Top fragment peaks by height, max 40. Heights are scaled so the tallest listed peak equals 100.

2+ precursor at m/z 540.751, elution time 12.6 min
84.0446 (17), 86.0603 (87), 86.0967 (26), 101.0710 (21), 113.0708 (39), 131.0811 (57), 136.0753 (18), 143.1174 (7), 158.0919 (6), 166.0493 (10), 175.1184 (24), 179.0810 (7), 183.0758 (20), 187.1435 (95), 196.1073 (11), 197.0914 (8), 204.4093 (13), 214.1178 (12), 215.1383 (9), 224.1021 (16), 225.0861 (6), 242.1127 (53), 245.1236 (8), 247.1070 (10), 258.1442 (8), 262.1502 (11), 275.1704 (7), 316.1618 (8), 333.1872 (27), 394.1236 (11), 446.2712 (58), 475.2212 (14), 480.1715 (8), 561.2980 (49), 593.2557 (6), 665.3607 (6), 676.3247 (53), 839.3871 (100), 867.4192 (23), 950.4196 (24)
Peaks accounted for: 175.1184 = y(1) +R | 262.1502 = y(2) +S | 333.1872 = y(3) +A | 446.2712 = y(4) +I | 561.2980 = y(5) +D | 676.3247 = y(6) +D | 839.3871 = y(7) +Y | 242.1127 = b(2) +(+42.01)-AQ | 158.0919 = y(1)-NH3 | 245.1236 = y(2)-NH3 | 316.1618 = y(3)-NH3 | 950.4196 = y(8)-NH3 | 475.2212 = y(8)-H2O++ | 224.1021 = b(2)-H2O | 225.0861 = b(2)-NH3 | 86.0603 = a(1) | 214.1178 = a(2) | 394.1236 = int. YDD | 84.0446 = Q-NH3 immonium | 86.0967 = L/I immonium | 101.0710 = Q immonium | 136.0753 = Y immonium
First choice: (+42.01)-AQYDDIASR [0.85]
Elemental formula: C45H69N13O18 | Calculated mass: 1079.4884 Da | Bond coverage: 7 of 8 | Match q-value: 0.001 | Neutral mass: 1079.487 Da | Stretches of unproven order: A1-Q2

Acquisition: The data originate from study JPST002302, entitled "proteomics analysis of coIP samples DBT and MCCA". The sample was prepared from Mus musculus. Sample details: treatment: anti-MCCA antibody pull-down. Protein digestion was performed with trypsin. MS2 spectra: HCD, acquired on Q Exactive.